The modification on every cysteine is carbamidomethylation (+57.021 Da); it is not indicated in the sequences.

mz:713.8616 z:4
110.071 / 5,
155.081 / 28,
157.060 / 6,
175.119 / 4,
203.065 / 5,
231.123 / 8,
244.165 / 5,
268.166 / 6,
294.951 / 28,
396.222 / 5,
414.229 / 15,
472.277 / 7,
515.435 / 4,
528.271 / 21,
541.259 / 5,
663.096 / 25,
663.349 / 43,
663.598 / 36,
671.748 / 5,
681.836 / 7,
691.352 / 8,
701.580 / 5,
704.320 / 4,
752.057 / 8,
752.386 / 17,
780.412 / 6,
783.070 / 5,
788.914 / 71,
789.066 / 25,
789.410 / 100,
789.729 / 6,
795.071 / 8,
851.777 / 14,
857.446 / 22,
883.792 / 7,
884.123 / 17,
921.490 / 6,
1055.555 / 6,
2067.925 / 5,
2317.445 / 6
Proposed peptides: {"SDPGIQSTSHKHPVTTVHDRLYGYR selected as M+1": 0.90}
Theoretical neutral mass: 2850.4161 Da
Intensity explained: 65%
Cleavages seen: 7 of 24
Protein match: Uncharacterized protein C9orf43 (C9orf43, Q8TAL5)
Species: Homo sapiens
Order not shown by the fragments: S1-D2, P3-Q6, S7-H10, P13-D19, R20-Y24
Peak identities: 110.071 [immonium H]; 175.119 [y1]; 203.065 [b2]; 268.166 [PGI internal]; 396.222 [PGIQ internal]; 414.229 [y6²⁺]; 663.096 [y23⁴⁺]; 663.349 [y23⁴⁺ 13C]; 663.598 [y23⁴⁺ 13C2]; 752.057 [y19³⁺]; 752.386 [y19³⁺ 13C]; 780.412 [y13-NH3²⁺]; 788.914 [y13²⁺]; 789.410 [y13²⁺ 13C]; 857.446 [y14²⁺]; 883.792 [y23³⁺]; 884.123 [y23³⁺ 13C]; 921.490 [y15²⁺]

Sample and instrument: In terms of species, the sample is from Homo sapiens. The enzyme used for digestion was trypsin. Fragmentation: HCD.